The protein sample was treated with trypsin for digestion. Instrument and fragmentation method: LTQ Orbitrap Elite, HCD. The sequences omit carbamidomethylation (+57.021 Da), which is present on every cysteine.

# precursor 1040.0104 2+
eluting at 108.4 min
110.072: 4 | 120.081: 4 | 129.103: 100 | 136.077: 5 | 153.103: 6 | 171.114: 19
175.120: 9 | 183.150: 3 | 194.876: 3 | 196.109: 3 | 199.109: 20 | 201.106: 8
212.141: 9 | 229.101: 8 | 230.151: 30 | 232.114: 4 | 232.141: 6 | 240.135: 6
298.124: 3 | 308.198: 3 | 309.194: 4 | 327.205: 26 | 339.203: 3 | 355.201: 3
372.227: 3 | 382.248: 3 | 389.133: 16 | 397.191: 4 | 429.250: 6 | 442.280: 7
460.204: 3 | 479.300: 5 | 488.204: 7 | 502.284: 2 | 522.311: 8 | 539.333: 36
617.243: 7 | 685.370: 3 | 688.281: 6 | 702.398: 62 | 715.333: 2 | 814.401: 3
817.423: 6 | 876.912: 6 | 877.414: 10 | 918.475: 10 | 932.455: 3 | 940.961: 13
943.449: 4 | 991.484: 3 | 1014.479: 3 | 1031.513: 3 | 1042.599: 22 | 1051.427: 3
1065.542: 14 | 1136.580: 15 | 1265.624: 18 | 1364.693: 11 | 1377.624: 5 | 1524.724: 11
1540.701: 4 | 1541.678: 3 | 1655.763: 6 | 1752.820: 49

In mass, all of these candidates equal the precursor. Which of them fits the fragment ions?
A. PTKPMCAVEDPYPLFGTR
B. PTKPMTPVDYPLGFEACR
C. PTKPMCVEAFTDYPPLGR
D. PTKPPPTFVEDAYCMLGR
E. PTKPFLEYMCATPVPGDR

C (PTKPMCVEAFTDYPPLGR).

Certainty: 99%
Fragment matches:
120.081: imm F
136.077: imm Y
171.114: a2
175.120: y1
199.109: b2
201.106: PM-CO internal
212.141: TK-H2O internal
229.101: PM internal
230.151: TK internal
232.141: y2
308.198: PPL internal
309.194: b3-H2O
327.205: b3
389.133: PMC internal
442.280: y4
488.204: PMCV internal
522.311: y5-NH3
539.333: y5
617.243: PMCVE internal
685.370: y6-NH3
688.281: PMCVEA internal
702.398: y6
715.333: b6
814.401: b7
817.423: y7
876.912: y15++
877.414: y15++ iso1
918.475: y8
932.455: y16-NH3++
940.961: y16++
943.449: b8
991.484: y17++
1014.479: b9
1065.542: y9
1136.580: y10
1265.624: y11
1364.693: y12
1377.624: b12
1524.724: y13
1540.701: b13
1655.763: y14
1752.820: y15